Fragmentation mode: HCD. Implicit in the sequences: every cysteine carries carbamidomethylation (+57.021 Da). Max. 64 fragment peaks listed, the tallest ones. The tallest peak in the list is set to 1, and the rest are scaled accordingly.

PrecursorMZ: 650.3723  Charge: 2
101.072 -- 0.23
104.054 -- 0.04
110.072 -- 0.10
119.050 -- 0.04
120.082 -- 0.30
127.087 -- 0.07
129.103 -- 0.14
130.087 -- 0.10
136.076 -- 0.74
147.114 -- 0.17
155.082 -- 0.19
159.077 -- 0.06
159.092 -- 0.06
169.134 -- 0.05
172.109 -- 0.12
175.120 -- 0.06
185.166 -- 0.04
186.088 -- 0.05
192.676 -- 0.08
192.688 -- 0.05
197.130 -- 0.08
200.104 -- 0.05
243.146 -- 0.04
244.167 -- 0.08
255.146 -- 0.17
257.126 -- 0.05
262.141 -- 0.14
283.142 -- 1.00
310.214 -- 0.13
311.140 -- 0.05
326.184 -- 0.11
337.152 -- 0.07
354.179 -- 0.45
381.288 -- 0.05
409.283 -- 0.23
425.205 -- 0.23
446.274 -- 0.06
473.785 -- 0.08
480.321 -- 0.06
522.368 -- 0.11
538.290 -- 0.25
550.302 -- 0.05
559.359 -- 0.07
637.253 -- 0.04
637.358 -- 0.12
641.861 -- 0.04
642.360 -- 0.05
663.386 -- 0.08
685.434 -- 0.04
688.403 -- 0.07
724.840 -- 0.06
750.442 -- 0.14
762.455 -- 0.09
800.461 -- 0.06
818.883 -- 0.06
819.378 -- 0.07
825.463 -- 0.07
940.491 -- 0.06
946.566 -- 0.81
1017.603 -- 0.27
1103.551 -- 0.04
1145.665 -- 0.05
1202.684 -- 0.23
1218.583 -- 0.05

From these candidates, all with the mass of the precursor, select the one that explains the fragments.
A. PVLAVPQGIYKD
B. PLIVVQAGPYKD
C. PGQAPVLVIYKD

C. b and y ions with a match: 8 for A, 4 for B and 16 for C.

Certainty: confident
Fragment annotation: 262.141 [y_2] | 425.205 [y_3] | 538.290 [y_4] | 637.358 [y_5] | 750.442 [y_6] | 946.566 [y_8] | 473.785 [y_8++] | 1017.603 [y_9] | 1145.665 [y_10] | 1202.684 [y_11] | 155.082 [b_2] | 283.142 [b_3] | 354.179 [b_4] | 550.302 [b_6] | 663.386 [b_7] | 762.455 [b_8] | 337.152 [b_4-NH3] | 127.087 [a_2] | 255.146 [a_3] | 326.184 [a_4] | 641.861 [precursor-NH3++] | 169.134 [internal-PV-CO] | 172.109 [internal-QA-CO] | 186.088 [internal-GQ] | 197.130 [internal-PV] | 200.104 [internal-QA] | 257.126 [internal-GQA] | 310.214 [internal-PVL] | 409.283 [internal-PVLV] | 522.368 [internal-PVLVI] | 685.434 [internal-PVLVIY] | 101.072 [Q immonium] | 136.076 [Y immonium] | 642.360 [precursor-NH3++ isotope]